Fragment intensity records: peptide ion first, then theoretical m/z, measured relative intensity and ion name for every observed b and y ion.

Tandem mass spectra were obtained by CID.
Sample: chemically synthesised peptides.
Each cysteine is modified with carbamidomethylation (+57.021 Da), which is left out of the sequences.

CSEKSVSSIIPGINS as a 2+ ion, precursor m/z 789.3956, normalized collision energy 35
248.070 1 b2+
333.177 1 y3+
377.113 1 b3+
389.674 1 b7++
390.198 1 y4+
433.190 1 b8++
487.251 74 y5+
489.732 1 b9++
505.208 1 b4+
546.274 1 b10++
592.240 1 b5+
594.800 1 b11++
600.335 14 y6+
601.343 2 y12++
665.864 2 y13++
679.853 5 b13++
691.308 2 b6+
709.380 1 y14++
713.419 1 y7+
736.874 3 b14++
778.340 1 b7+
800.451 1 y8+
865.372 1 b8+
887.483 2 y9+
978.456 14 b9+
986.552 1 y10+
1073.584 4 y11+
1091.540 100 b10+
1188.593 1 b11+
1201.679 1 y12+
1245.614 1 b12+
1330.721 1 y13+
1358.698 4 b13+

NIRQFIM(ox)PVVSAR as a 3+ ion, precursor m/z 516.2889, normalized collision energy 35
167.098 1 y3++
175.119 1 y1+
228.134 4 b2+
246.156 1 y2+
266.166 1 y5++
314.692 37 y6++
330.185 2 b5++
333.188 3 y3+
384.235 1 b3+
386.727 13 b6++
388.210 19 y7++
432.257 15 y4+
444.752 6 y8++
460.245 93 b7++
508.771 3 b8++
512.294 1 b4+
531.325 3 y5+
558.305 15 b9++
582.316 1 y10++
607.839 6 b10++
628.378 100 y6+
651.355 4 b11++
659.362 8 b5+
660.366 35 y11++
716.908 1 y12++
772.446 11 b6+
775.413 16 y7+
888.497 1 y8+
919.482 14 b7+
1016.535 1 b8+

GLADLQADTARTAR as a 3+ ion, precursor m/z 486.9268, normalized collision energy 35
171.113 7 b2+
175.119 1 y1+
242.150 3 b3+
246.156 1 y2+
338.198 3 y6++
347.204 1 y3+
357.177 3 b4+
395.712 3 y7++
431.230 9 y8++
470.261 6 b5+
495.260 12 y9++
503.305 1 y4+
551.802 14 y10++
556.788 1 b11++
574.342 1 y5+
598.320 2 b6+
607.312 1 b12++
609.315 26 y11++
642.831 1 b13++
644.834 100 y12++
669.357 1 b7+
675.390 1 y6+
701.376 1 y13++
784.384 1 b8+
885.431 1 b9+
956.468 1 b10+
1112.569 1 b11+

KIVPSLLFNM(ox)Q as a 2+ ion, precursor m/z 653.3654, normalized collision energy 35
242.186 1 b2+
263.173 1 b5++
294.112 3 y2+
341.255 46 b3+
376.257 1 b7++
408.155 11 y3+
438.307 1 b4+
449.792 1 b8++
506.813 1 b9++
525.340 4 b5+
555.223 21 y4+
580.331 14 b10++
638.424 19 b6+
668.307 10 y5+
751.508 34 b7+
781.391 4 y6+
868.423 2 y7+
898.576 23 b8+
965.476 100 y8+
1012.619 4 b9+
1064.544 4 y9+
1159.654 6 b10+
1177.629 1 y10+

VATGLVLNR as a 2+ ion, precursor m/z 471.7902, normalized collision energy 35
171.113 24 b2+
175.119 9 y1+
251.161 1 y4++
272.160 25 b3+
289.162 36 y2+
329.182 4 b4+
336.214 1 y6++
386.737 92 y7++
402.246 81 y3+
422.256 15 y8++
442.266 65 b5+
501.314 100 y4+
541.334 51 b6+
614.398 46 y5+
654.419 28 b7+
671.420 33 y6+
768.461 7 b8+
772.468 90 y7+
843.505 5 y8+

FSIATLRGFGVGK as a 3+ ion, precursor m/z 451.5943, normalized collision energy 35
147.113 1 y1+
204.134 1 y2+
235.108 23 b2+
254.150 1 y5++
282.661 1 y6++
303.203 1 y3+
348.192 2 b3+
360.711 2 y7++
395.235 1 b7++
417.253 4 y8++
419.229 2 b4+
423.745 2 b8++
467.777 17 y9++
497.279 1 b9++
503.296 49 y10++
507.293 1 y5+
520.277 1 b5+
559.838 100 y11++
564.314 2 y6+
575.324 1 b11++
603.354 68 y12++
603.835 68 b12++
633.361 1 b6+
720.415 1 y7+
789.462 1 b7+
833.499 1 y8+
846.483 1 b8+
934.547 1 y9+
1005.584 1 y10+
1050.573 1 b10+
1149.641 1 b11+

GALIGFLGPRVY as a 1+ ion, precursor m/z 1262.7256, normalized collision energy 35
355.234 1 b4+
412.255 2 b5+
437.251 1 y3+
534.303 9 y4+
559.324 14 b6+
591.325 15 y5+
672.408 7 b7+
704.409 11 y6+
729.429 6 b8+
826.482 1 b9+
851.477 10 y7+
908.499 19 y8+
982.583 100 b10+
1021.583 20 y9+
1081.652 37 b11+
1134.667 9 y10+
1205.704 4 y11+

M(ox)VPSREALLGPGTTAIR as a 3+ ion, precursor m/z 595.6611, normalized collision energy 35
175.119 2 y1+
180.124 1 y3++
230.648 1 y4++
247.111 5 b2+
281.171 1 y5++
288.203 3 y2+
294.152 1 b5++
344.164 4 b3+
358.208 39 y7++
358.673 39 b6++
359.240 7 y3+
386.719 26 y8++
394.192 2 b7++
431.196 4 b4+
443.261 13 y9++
450.734 17 b8++
460.288 9 y4+
499.803 7 y10++
507.276 40 b9++
535.322 7 y11++
535.787 100 b10++
561.336 28 y5+
587.297 48 b5+
612.824 8 b12++
618.357 9 y6+
663.348 11 b13++
677.894 6 y13++
713.872 62 b14++
715.410 70 y7+
716.340 29 b6+
721.410 6 y14++
749.390 8 b15++
769.936 66 y15++
772.431 58 y8+
787.377 5 b7+
805.932 8 b16++
819.470 9 y16++
885.515 6 y9+
900.461 15 b8+
998.599 1 y10+
1013.545 15 b9+
1069.636 1 y11+
1070.566 16 b10+
1198.679 1 y12+